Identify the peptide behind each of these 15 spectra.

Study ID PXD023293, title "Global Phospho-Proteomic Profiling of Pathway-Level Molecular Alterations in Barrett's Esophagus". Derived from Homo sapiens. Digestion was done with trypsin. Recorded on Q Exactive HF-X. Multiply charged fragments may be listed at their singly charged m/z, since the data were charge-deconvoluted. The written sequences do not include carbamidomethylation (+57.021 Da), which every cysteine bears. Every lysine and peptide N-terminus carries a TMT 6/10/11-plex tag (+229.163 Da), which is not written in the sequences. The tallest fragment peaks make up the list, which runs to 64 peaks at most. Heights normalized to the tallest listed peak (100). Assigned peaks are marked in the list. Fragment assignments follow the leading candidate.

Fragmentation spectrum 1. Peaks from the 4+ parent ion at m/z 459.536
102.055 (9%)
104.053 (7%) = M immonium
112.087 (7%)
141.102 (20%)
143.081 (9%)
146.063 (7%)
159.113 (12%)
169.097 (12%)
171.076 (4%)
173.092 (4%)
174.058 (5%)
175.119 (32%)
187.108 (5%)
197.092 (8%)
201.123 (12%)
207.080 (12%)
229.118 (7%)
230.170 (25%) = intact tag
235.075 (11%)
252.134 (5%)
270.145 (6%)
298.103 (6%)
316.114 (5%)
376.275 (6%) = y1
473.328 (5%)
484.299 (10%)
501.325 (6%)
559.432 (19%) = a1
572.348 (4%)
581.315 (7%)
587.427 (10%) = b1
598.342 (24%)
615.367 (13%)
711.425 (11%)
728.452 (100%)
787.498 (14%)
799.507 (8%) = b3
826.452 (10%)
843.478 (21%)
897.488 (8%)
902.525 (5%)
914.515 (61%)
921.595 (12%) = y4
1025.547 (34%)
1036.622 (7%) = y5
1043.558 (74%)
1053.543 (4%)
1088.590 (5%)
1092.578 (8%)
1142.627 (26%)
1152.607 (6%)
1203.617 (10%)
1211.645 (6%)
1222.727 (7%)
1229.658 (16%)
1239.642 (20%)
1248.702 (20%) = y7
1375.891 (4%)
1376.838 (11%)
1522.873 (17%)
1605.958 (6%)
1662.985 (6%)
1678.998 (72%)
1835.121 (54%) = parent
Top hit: KPDDGKMK
Certainty: 90%
Molecular formula: C70[13C]16H147N15[15N]4O21S
Monoisotopic mass: 1834.1158 Da
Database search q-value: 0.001
From protein: Lactoylglutathione lyase (GLO1, Q04760)
Precursor neutral mass: 1834.115 Da

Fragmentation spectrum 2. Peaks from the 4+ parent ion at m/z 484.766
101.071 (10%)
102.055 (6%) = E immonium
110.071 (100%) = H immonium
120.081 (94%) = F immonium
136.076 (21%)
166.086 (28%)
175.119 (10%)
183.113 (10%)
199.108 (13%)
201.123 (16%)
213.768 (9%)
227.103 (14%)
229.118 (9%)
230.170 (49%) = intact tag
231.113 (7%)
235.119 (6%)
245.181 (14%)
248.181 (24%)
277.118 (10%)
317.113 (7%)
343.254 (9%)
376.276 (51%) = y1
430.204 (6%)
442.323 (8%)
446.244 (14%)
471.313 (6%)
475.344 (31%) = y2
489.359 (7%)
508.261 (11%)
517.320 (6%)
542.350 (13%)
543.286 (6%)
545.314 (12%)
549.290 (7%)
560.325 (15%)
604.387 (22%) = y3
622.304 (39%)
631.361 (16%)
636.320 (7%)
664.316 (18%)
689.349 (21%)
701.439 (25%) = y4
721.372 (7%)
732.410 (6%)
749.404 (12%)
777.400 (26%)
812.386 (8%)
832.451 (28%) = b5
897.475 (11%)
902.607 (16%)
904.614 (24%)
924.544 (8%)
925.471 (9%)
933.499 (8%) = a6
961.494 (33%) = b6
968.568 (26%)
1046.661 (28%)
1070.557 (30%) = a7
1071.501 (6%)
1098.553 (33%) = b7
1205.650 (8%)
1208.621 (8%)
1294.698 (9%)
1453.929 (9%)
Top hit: FRPSDEHHPEVK
Certainty: 99%
Molecular formula: C81[13C]8H136N22[15N]2O24
Monoisotopic mass: 1935.0368 Da
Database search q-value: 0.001
From protein: Phospholysine phosphohistidine inorganic pyrophosphate phosphatase (LHPP, Q9H008)
Precursor neutral mass: 1935.035 Da

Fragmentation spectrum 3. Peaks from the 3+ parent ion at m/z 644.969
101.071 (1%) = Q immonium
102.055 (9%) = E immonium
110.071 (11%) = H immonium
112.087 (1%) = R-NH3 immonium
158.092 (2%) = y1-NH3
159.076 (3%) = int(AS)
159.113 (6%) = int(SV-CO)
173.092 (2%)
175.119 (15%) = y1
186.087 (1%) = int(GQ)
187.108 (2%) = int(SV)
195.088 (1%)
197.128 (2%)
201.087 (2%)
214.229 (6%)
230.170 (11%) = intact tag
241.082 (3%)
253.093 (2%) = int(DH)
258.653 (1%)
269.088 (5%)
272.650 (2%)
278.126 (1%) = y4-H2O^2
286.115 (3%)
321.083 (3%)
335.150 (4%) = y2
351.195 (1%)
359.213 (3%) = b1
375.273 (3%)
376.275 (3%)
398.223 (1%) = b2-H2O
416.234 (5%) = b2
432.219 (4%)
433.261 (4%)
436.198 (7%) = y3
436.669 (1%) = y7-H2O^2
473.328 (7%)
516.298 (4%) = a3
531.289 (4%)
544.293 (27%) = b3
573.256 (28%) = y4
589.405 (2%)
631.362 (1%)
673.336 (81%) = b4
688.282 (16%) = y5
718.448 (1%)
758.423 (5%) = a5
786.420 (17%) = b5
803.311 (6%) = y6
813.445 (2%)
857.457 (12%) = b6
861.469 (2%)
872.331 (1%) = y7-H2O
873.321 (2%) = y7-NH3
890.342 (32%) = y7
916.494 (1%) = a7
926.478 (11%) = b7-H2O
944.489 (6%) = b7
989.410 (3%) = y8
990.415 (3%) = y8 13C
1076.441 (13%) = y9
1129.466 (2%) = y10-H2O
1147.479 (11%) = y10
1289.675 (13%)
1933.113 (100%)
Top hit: EGQEIASVSDDHTCR
Certainty: 99%
Molecular formula: C74[13C]4H126N23[15N]O31S
Monoisotopic mass: 1931.8846 Da
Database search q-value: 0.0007
From protein: Nucleoporin Nup37 (NUP37, Q8NFH4)
Precursor neutral mass: 1931.885 Da

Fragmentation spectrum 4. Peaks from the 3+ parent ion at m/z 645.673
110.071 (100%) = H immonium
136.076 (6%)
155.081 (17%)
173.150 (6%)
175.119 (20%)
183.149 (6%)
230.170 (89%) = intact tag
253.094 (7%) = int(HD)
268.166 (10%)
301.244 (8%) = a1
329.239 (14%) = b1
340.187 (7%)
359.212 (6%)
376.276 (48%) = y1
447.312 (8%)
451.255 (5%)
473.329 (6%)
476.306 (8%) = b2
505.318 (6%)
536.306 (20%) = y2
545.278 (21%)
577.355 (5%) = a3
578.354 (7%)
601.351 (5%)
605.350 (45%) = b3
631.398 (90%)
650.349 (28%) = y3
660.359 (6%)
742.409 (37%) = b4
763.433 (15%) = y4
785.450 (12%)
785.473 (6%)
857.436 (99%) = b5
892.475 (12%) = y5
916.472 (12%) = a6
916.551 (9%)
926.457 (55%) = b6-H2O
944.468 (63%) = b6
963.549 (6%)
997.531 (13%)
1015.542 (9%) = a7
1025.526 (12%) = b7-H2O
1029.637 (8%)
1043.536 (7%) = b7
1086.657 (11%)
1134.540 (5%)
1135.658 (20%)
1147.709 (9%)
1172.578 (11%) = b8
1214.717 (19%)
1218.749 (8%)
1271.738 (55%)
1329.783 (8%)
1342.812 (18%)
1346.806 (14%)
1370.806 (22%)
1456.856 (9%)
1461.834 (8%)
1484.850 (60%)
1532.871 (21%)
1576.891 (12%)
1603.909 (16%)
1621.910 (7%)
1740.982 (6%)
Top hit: VFEHDSVELNCK
Certainty: 99%
Molecular formula: C79[13C]8H137N19[15N]2O26S
Monoisotopic mass: 1933.9973 Da
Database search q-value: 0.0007
From protein: S-formylglutathione hydrolase (ESD, P10768)
Precursor neutral mass: 1933.997 Da

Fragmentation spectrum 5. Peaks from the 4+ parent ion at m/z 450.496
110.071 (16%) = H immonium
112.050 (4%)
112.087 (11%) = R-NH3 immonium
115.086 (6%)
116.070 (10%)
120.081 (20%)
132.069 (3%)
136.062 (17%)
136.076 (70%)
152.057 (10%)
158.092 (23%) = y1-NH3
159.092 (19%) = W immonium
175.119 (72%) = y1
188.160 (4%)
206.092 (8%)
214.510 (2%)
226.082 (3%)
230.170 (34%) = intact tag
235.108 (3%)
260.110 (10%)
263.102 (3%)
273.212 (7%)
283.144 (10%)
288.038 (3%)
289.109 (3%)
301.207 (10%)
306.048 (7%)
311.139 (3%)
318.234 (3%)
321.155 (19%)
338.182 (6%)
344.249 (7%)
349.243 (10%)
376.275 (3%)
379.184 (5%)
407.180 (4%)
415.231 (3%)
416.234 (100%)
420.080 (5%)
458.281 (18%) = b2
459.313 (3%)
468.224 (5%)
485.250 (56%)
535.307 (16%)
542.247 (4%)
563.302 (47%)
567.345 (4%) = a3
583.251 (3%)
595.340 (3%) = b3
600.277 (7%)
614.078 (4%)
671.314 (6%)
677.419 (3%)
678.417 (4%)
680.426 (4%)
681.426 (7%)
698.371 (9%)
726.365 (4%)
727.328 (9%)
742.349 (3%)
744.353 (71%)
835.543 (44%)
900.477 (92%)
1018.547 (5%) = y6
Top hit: IDHWNNEKER
Certainty: 90%
Molecular formula: C73[13C]8H125N21[15N]2O23
Monoisotopic mass: 1797.9528 Da
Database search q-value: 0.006
From protein: Tumor protein p63-regulated gene 1 protein (TPRG1, Q6ZUI0)
Precursor neutral mass: 1797.955 Da

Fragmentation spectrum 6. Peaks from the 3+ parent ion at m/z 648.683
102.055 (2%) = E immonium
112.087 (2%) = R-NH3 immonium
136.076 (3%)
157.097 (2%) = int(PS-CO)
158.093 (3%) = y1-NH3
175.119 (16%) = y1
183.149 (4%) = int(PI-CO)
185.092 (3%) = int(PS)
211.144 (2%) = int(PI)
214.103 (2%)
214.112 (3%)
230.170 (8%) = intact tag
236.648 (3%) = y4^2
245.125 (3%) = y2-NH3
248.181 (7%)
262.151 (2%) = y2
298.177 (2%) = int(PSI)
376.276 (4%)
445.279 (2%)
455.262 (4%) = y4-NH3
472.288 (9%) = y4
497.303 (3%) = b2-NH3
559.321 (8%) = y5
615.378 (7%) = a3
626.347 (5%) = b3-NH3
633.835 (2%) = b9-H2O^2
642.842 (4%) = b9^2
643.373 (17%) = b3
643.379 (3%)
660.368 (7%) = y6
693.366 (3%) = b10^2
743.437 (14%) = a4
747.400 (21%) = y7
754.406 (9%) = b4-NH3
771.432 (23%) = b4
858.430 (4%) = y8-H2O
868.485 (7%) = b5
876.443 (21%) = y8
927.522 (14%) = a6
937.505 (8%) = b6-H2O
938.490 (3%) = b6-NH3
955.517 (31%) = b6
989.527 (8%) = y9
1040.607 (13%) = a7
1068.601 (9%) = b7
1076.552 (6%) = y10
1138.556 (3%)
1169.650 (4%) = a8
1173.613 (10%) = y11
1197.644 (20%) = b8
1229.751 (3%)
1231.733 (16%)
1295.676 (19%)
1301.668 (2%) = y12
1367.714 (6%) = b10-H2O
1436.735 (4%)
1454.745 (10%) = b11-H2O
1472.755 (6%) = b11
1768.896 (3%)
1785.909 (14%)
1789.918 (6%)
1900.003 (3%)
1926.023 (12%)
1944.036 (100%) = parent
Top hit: RQEQPSIESTSPISR
Certainty: 99%
Molecular formula: C78[13C]4H139N24[15N]O29
Monoisotopic mass: 1943.0275 Da
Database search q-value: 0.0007
From protein: Sickle tail protein homolog (KIAA1217, Q5T5P2)
Precursor neutral mass: 1943.027 Da

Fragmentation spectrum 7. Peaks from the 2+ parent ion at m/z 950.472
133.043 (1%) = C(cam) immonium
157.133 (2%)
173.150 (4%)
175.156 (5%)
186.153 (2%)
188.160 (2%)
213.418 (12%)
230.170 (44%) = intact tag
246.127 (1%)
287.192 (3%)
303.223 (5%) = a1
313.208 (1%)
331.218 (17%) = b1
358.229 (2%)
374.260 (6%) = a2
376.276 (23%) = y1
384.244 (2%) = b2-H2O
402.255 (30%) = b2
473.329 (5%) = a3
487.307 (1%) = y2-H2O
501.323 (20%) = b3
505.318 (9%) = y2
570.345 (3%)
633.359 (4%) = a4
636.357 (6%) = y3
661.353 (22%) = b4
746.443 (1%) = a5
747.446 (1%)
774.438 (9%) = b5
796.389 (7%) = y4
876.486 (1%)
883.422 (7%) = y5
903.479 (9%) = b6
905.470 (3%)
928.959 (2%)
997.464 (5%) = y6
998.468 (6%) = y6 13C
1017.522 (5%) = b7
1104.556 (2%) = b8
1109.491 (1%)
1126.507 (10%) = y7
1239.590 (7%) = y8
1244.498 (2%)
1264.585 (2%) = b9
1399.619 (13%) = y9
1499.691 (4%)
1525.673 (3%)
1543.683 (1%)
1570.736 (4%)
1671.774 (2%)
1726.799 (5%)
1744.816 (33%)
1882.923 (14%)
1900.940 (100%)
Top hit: TAVCIENSCMEK
Certainty: 99%
Molecular formula: C72[13C]8H136N18[15N]2O26S3
Monoisotopic mass: 1898.9306 Da
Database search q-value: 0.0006
From protein: Periostin (POSTN, Q15063)
Precursor neutral mass: 1898.929 Da

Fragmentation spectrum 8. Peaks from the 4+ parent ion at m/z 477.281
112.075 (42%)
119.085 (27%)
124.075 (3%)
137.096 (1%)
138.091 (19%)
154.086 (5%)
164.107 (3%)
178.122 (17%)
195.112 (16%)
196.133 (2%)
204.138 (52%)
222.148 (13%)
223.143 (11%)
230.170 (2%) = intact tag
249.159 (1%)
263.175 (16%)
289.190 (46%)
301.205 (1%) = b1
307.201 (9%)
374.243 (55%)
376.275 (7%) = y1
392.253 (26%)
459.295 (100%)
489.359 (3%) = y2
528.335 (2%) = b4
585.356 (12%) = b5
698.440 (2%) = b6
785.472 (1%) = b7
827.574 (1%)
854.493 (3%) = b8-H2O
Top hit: AIGGGLSSVGGGSSTIK
Certainty: 90%
Molecular formula: C76[13C]8H146N20[15N]2O27
Monoisotopic mass: 1905.0937 Da
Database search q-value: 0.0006
Precursor neutral mass: 1905.095 Da

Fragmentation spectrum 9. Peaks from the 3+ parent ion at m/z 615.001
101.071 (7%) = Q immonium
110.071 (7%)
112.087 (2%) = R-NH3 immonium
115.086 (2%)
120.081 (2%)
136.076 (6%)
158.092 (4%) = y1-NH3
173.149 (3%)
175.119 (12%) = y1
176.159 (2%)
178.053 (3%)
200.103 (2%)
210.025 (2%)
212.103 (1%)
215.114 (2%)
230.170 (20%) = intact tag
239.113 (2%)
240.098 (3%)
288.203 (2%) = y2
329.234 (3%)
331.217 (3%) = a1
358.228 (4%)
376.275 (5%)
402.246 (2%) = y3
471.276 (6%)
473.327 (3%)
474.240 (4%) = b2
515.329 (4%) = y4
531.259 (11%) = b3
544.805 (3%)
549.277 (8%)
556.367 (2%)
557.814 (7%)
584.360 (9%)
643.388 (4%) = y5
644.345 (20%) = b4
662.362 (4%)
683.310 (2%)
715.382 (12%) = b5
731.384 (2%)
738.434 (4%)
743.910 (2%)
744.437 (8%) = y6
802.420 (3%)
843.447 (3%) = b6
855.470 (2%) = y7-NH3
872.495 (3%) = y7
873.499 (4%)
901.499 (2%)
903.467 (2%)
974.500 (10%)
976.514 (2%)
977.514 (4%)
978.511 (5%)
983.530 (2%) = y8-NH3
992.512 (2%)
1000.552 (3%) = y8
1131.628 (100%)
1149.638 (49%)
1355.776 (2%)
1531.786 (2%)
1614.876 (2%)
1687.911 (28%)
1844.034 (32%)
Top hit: EDGLAQQQTQLNLR
Certainty: 99%
Molecular formula: C74[13C]4H132N23[15N]O27
Monoisotopic mass: 1841.9798 Da
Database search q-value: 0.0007
From protein: Fatty acid synthase (FASN, P49327)
Precursor neutral mass: 1841.981 Da

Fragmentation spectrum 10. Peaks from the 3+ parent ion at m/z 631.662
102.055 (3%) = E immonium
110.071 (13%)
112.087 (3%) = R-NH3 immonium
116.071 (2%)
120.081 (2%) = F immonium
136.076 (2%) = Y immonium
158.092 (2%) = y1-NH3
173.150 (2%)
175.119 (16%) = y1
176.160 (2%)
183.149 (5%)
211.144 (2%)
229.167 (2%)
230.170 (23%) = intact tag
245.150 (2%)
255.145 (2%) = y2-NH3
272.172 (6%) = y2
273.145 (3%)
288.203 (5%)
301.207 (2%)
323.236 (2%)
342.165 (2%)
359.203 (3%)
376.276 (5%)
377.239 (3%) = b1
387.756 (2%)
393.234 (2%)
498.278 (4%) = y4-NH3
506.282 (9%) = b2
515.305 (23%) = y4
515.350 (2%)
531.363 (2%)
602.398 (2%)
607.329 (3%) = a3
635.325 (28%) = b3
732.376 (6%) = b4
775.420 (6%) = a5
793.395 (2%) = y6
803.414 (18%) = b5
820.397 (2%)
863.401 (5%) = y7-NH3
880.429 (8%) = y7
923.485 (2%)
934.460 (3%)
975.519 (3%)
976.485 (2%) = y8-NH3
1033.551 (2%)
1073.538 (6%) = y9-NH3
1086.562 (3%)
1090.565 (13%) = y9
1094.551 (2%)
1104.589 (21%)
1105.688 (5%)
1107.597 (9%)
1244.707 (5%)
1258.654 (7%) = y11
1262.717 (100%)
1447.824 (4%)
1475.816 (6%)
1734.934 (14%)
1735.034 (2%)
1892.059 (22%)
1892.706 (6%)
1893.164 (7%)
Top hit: FEEPAPLSYDSRPR
Certainty: 99%
Molecular formula: C82[13C]4H130N21[15N]O26
Monoisotopic mass: 1891.9631 Da
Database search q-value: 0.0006
From protein: Tight junction protein 1 (TJP1, Q07157)
Precursor neutral mass: 1891.964 Da

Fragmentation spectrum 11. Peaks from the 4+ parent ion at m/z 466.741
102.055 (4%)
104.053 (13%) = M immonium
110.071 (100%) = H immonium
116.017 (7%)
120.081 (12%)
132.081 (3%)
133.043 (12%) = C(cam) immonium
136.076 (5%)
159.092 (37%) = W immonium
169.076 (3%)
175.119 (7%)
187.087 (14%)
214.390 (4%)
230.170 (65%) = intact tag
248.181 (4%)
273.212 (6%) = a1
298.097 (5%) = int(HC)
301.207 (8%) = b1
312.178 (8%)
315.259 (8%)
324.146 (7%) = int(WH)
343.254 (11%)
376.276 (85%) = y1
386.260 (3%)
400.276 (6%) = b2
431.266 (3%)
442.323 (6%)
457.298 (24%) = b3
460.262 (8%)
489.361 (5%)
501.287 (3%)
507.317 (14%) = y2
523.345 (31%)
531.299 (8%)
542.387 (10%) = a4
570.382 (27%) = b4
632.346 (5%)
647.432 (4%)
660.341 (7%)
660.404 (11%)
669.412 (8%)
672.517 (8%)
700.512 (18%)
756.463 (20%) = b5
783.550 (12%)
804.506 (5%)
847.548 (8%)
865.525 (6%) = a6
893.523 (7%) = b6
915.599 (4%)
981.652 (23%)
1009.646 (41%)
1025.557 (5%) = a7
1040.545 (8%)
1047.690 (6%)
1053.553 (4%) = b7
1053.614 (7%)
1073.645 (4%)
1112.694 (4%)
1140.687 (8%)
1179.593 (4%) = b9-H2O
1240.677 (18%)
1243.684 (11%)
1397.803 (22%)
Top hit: AVGIWHCGSCMK
Certainty: 99%
Molecular formula: C75[13C]8H132N20[15N]2O20S3
Monoisotopic mass: 1862.9359 Da
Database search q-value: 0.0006
From protein: Large ribosomal subunit protein eL43 (RPL37A, P61513)
Precursor neutral mass: 1862.935 Da

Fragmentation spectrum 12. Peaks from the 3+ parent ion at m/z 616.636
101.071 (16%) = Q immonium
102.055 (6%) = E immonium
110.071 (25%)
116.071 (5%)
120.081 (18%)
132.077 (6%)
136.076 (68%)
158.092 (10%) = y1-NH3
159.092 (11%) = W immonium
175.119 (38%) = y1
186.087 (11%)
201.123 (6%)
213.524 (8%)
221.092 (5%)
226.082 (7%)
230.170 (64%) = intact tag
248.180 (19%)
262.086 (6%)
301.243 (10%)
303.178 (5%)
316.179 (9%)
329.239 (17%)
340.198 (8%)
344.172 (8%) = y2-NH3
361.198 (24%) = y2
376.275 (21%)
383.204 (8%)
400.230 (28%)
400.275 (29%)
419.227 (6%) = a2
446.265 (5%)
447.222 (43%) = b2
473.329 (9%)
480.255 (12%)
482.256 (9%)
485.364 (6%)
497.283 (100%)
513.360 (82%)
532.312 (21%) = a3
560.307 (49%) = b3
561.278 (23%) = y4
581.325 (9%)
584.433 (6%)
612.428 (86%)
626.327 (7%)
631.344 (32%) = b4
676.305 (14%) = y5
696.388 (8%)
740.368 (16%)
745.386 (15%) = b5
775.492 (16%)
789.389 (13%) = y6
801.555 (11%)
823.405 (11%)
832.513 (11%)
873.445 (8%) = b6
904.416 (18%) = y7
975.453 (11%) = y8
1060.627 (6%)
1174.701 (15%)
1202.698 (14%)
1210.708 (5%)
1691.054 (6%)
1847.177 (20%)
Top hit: GCLANQADLDAEWR
Certainty: 99%
Molecular formula: C75[13C]4H123N22[15N]O26S
Monoisotopic mass: 1846.8835 Da
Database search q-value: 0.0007
From protein: Glypican-1 (GPC1, P35052)
Precursor neutral mass: 1846.886 Da

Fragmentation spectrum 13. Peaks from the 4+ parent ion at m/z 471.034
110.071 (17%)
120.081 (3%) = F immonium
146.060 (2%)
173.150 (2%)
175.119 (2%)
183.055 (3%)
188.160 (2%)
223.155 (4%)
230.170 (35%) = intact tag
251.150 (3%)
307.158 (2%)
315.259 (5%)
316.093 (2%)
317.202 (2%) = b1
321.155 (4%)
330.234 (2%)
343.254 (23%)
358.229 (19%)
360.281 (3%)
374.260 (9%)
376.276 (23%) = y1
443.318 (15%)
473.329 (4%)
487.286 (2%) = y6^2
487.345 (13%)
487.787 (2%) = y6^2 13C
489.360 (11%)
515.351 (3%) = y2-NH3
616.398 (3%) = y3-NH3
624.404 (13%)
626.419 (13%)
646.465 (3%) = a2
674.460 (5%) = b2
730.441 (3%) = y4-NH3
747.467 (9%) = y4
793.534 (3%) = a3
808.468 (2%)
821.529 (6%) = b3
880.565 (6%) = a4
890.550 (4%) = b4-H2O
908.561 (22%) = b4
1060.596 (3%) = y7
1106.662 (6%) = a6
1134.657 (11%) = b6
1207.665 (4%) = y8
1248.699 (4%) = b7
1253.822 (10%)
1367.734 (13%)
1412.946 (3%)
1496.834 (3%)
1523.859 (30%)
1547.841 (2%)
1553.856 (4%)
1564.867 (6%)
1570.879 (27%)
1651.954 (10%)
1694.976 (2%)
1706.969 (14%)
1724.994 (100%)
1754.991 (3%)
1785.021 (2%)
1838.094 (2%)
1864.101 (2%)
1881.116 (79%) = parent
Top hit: SKFSPENTRK
Certainty: 99%
Molecular formula: C75[13C]12H144N19[15N]3O23
Monoisotopic mass: 1880.1088 Da
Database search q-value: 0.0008
Precursor neutral mass: 1880.107 Da

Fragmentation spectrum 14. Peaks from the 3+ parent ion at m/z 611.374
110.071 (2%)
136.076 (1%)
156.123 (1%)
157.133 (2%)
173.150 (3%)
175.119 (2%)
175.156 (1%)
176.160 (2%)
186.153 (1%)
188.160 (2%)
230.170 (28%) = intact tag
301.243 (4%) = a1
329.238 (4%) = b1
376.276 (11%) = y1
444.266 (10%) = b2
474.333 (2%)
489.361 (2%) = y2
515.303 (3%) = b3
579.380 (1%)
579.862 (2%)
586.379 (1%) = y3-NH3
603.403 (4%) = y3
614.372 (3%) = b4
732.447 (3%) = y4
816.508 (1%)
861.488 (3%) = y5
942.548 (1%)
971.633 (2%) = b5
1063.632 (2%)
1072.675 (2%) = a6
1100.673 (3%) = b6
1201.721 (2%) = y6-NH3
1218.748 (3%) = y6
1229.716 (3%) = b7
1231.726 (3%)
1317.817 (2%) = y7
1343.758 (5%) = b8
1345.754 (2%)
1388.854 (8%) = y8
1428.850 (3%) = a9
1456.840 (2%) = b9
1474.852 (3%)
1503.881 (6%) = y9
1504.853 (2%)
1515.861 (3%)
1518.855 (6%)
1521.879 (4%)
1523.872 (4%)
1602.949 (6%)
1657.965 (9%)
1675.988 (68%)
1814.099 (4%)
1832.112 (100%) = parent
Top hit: VDAVKEENLK
Certainty: 99%
Molecular formula: C73[13C]12H145N16[15N]3O24
Monoisotopic mass: 1831.1023 Da
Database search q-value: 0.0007
From protein: Short coiled-coil protein (SCOC, Q9UIL1)
Precursor neutral mass: 1831.100 Da

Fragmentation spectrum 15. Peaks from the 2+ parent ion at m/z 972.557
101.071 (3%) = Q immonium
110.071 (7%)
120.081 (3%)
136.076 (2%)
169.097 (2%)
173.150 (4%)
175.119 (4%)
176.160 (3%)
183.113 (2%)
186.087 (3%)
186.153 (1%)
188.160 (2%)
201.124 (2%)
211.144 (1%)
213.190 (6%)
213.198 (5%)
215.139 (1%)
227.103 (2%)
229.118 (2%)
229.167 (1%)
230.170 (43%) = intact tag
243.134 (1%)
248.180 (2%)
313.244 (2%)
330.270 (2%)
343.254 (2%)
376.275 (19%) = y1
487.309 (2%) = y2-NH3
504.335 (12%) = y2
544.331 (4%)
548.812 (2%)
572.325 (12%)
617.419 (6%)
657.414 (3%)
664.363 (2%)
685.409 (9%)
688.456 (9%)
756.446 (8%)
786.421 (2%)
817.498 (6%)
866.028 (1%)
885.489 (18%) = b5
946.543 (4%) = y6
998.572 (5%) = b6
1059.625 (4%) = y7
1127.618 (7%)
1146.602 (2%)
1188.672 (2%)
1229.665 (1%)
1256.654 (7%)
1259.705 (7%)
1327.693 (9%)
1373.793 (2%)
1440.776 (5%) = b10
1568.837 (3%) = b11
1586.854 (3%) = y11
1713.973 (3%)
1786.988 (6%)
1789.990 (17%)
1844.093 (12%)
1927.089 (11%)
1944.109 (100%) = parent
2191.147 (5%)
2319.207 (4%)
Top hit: QQRENIQQVSQK
Certainty: 90%
Molecular formula: C76[13C]8H144N24[15N]2O26
Monoisotopic mass: 1943.0954 Da
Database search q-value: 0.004
From protein: Oxidation resistance protein 1 (OXR1, Q8N573)
Precursor neutral mass: 1943.099 Da